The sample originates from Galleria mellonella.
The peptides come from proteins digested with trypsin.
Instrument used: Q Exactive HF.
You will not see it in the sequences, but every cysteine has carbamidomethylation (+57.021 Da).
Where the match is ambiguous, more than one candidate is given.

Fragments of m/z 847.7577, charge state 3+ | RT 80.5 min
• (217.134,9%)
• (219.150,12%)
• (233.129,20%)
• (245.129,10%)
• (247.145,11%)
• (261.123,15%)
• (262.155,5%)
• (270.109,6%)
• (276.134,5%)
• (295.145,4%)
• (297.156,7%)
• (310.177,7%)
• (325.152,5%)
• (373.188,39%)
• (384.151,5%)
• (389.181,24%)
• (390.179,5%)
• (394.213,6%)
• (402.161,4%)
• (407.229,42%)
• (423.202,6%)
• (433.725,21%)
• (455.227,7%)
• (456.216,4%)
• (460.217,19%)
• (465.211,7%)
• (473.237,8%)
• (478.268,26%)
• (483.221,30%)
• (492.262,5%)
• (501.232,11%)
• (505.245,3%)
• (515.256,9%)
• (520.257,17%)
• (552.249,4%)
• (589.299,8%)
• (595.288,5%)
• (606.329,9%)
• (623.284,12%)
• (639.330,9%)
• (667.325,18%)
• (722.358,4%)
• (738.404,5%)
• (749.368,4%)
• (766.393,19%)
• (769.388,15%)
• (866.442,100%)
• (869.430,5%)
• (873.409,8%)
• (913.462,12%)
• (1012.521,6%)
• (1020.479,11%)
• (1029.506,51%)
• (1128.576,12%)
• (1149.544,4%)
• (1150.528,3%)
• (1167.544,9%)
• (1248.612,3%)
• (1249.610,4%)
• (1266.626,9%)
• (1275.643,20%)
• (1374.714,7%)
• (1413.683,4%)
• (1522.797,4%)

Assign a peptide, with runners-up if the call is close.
{"GTEGGVPFQFFVFVYPYQAPYK": "almost certain, 99%"}

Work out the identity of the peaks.
y2 (310.177), y3 (407.229), y4 (478.268), y5 (606.329), y6 (769.388), y7 (866.442), y7^2 (433.725), y8 (1029.506), y8^2 (515.256), y9 (1128.576), y10 (1275.643), y11 (1374.714), b5 (402.161), b6 (501.232), b9 (873.409), b10 (1020.479), b11 (1167.544), b12 (1266.626), b13 (1413.683), y5-NH3 (589.299), b3-H2O (270.109), b5-H2O (384.151), b6-H2O (483.221), b11-H2O (1149.544), b11-NH3 (1150.528), b12-H2O (1248.612), a6 (473.237), int(PF-CO) (217.134), int(FV-CO) (219.150), int(YP-CO) (233.129), int(PF) (245.129), int(FV) (247.145), int(YP) (261.123), int(FQ) (276.134), int(FF) (295.145), int(QAP) (297.156), int(PFQ) (373.188), int(PYQ) (389.181), int(FFV) (394.213), int(FQF) (423.202), int(PYQA) (460.217), int(PFQF) (520.257), int(YPYQ) (552.249), int(PFQFF) (667.325), int(PFQFFV) (766.393), b12-H2O isotope (1249.610)